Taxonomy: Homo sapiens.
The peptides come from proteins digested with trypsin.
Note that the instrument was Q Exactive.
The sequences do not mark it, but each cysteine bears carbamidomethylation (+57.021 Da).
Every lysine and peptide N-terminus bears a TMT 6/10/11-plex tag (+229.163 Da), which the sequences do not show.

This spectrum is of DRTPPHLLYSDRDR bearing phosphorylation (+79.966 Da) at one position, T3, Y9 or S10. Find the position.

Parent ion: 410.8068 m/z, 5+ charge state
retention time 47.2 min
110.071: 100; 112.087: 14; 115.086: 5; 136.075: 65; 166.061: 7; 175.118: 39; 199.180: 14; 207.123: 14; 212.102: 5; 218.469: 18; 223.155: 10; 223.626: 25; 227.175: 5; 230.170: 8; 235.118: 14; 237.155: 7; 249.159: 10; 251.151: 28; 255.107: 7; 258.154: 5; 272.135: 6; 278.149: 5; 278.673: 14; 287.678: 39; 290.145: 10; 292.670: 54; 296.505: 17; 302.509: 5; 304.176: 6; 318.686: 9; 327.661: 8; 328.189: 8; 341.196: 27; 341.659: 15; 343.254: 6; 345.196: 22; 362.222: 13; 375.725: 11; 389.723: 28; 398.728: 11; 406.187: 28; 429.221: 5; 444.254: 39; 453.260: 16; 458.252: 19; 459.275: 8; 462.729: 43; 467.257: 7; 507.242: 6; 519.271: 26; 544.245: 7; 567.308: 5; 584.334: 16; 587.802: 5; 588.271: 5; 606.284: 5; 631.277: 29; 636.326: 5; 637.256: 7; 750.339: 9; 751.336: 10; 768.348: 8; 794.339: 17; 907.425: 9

T3 is the site: DRT(ph)PPHLLYSDRDR. The assignment to T3 agrees with y6++ at 406.187, y7++ at 462.729 and y8++ at 519.271, while the assignment to Y9 does not. y6++ at 406.187, y7++ at 462.729 and y8++ at 519.271 can be matched with the modification on T3, but not with it on S10.

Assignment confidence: 0.99
Ions assigned: 110.071 -> imm. H | 136.075 -> imm. Y | 292.670 -> b3-H3PO4++ | 462.729 -> y7++ | 175.118 -> y1 | 631.277 -> y5-NH3 | 389.723 -> b5-H3PO4++ | 406.187 -> y6++ | 251.151 -> b2++ | 341.196 -> b4-H3PO4++ | 519.271 -> y8++ | 223.626 -> y3++ | 345.196 -> b1 | 458.252 -> b6-H3PO4++ | 794.339 -> y6-NH3 | 584.334 -> b3-H3PO4 | 341.659 -> b3++ | 207.123 -> internal-PH-CO | 235.118 -> internal-PH | 199.180 -> internal-LL-CO | 112.087 -> imm. R-NH3 | 290.145 -> y2 | 907.425 -> y7-NH3 | 230.170 -> intact tag | 544.245 -> y4-NH3 | 507.242 -> b6++ | 272.135 -> y2-H2O | 587.802 -> y9++ | 636.326 -> y10++ | 429.221 -> y3-NH3 | 227.175 -> internal-LL